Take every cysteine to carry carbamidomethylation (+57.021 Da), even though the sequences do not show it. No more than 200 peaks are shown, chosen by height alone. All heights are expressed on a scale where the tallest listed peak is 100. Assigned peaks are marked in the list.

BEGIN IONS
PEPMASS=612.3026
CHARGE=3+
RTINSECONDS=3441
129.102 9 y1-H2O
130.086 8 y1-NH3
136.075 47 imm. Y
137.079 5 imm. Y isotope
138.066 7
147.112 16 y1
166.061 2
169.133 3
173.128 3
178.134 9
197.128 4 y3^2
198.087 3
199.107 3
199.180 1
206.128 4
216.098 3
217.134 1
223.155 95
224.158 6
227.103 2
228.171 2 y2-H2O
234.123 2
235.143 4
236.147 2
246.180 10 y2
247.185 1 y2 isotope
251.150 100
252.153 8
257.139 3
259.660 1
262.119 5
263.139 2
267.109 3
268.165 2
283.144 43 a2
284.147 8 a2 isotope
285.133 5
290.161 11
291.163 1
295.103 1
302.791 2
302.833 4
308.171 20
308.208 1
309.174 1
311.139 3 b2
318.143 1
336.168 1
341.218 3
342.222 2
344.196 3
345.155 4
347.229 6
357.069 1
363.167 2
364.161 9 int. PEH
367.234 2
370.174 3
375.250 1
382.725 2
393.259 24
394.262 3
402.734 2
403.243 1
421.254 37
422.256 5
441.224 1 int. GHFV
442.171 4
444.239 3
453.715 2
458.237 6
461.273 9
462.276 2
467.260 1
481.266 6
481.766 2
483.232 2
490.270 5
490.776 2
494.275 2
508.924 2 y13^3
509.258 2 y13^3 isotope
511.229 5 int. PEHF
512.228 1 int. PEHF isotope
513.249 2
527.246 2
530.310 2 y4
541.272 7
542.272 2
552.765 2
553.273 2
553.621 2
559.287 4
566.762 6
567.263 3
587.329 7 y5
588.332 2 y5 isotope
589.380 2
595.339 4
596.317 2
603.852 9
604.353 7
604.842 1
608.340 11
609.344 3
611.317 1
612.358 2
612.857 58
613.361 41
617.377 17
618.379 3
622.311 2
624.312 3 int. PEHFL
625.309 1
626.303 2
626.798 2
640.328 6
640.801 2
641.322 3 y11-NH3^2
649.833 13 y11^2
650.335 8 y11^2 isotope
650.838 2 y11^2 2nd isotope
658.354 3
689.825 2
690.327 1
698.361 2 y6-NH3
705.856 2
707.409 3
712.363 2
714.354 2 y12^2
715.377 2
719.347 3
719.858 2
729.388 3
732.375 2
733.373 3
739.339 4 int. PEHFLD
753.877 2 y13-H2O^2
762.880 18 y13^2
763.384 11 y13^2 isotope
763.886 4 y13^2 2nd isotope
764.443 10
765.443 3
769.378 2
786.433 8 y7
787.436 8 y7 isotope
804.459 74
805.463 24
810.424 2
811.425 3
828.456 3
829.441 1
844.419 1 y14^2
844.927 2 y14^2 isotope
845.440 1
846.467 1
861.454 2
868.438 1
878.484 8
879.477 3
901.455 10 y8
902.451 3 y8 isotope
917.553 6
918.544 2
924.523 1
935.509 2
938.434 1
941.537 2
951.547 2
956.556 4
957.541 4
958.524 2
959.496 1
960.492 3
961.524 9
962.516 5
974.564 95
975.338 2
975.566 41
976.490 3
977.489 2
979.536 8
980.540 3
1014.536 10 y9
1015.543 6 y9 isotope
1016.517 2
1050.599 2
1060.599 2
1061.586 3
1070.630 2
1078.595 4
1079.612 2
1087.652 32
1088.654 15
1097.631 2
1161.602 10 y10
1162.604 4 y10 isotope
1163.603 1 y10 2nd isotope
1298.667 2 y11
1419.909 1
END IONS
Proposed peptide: FYPEHFLDAQGHFVK, probability 99%
PTMs: none
Calculated mass: 1833.8839 Da
Intensity explained: 22%
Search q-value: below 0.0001
Precursor neutral mass: 1833.886 Da
Order not fixed by the main ion series: A9-Q10
Another precursor seems to contribute: HLGLPVFNTVK (2+, m/z 612.86): b2 251.150, b3 308.171, y3 347.229, b4 421.254, y4 461.273, y5 608.340, b6 617.377, y6 707.409, b7 764.443, y7 804.459, b8 878.484, y9 974.564, b9 979.536, b10 1078.595, y10 1087.652

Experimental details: The sample was taken from Mus musculus. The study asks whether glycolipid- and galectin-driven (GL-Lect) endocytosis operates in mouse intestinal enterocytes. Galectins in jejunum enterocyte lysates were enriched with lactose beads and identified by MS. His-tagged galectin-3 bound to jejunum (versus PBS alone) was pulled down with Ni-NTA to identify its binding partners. Proteolysis: trypsin. Peptides were fragmented with HCD.